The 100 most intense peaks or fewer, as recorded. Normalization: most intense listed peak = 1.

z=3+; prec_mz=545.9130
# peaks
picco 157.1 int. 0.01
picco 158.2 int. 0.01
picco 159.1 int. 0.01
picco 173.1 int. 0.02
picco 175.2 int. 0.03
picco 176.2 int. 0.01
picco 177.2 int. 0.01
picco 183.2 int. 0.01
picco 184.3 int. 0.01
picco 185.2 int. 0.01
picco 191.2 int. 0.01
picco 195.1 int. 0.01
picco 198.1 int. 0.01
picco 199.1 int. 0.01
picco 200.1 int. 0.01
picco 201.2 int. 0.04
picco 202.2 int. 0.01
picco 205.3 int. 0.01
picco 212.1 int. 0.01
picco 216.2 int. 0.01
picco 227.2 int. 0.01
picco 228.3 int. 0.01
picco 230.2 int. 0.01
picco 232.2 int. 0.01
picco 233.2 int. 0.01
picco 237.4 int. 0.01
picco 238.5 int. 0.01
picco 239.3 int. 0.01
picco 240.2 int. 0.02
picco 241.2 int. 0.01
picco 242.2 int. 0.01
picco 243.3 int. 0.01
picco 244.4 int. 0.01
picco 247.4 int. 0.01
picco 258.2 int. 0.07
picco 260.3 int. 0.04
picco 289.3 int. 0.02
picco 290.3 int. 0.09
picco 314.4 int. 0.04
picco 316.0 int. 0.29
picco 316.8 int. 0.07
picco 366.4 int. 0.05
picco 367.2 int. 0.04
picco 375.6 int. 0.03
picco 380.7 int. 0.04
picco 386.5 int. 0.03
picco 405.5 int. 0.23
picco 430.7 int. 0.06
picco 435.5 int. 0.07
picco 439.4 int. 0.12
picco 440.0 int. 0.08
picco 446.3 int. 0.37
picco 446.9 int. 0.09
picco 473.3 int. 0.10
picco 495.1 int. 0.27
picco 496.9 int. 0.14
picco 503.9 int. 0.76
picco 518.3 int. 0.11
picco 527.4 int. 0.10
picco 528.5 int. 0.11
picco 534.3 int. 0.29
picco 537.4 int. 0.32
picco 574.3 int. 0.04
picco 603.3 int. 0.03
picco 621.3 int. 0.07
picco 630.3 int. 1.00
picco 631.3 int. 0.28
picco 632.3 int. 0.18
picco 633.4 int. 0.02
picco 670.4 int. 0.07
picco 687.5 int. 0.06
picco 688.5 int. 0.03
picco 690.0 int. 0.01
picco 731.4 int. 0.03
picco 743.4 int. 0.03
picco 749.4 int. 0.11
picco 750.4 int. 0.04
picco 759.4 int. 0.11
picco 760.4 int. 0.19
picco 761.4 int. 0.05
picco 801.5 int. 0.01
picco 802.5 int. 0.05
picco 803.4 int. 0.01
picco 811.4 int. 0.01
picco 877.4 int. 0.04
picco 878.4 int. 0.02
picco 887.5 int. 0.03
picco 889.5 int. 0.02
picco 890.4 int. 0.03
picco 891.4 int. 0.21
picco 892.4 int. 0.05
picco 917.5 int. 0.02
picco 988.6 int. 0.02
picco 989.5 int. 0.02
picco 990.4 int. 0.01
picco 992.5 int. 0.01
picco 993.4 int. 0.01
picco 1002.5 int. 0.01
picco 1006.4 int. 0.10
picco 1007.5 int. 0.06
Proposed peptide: QEYLSQQEPEDNR
Conf.: confident
Also possible: none
Formula: C67H102N20O28 | Monoisotopic mass: 1634.7172 Da | Precursor error: -0.0 ppm | Share of listed intensity explained: 47% | Cleavages seen: 7 of 12 | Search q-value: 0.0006 | Protein: Slr1512 protein (slr1512, P73953) | Organism: Synechocystis sp. | Neutral mass: 1634.717 Da | Order not shown by the fragments: Q1-E2, Y3-L4, P9-N12
Annotated peaks: 630.3: y5 | 503.9: b8^2+ | 316.0: y5^2+ | 534.3: b4 | 631.3: y5 M+1 | 439.4: b7^2+ | 759.4: y6 | 749.4: b6 | 1006.4: b8 | 258.2: b2 | 621.3: b5 | 1007.5: b8 M+1 | 877.4: b7 | 750.4: b6 M+1 | 887.5: y7 | 175.2: y1 | 603.3: b5-18 | 878.4: b7 M+1

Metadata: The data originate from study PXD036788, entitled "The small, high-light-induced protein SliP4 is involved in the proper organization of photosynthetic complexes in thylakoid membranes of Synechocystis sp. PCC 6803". Sample source (organism): Synechocystis sp. PCC 6803. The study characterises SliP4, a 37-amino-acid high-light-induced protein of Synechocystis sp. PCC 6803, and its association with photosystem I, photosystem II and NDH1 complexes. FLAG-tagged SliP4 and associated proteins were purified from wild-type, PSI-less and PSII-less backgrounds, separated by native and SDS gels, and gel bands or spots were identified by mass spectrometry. Enzyme used for proteolysis: trypsin. Which instrument? LTQ Orbitrap Velos. MS2 resolution: low (0.5 m/z tolerance).